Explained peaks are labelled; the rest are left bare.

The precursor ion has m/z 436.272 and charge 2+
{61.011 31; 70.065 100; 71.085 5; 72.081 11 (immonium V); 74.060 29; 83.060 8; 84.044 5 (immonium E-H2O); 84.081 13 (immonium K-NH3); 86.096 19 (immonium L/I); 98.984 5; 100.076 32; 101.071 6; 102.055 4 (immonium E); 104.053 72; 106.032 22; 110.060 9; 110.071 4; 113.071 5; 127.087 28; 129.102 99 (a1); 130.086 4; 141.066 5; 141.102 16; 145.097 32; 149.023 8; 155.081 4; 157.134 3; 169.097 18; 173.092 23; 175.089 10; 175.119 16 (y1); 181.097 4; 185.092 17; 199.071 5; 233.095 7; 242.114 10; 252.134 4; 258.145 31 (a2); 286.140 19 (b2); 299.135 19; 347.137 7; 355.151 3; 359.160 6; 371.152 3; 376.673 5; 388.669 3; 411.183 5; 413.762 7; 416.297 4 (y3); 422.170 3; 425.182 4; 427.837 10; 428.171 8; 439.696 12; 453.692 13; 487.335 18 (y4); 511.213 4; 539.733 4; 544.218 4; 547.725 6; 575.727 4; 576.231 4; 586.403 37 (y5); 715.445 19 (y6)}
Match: [+57.0215]-VEVAIKR (prob. 70%)
Neutral mass: 870.529 Da

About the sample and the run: Recorded for this sample: organism: Helicobacter pylori. The enzyme used for digestion was trypsin.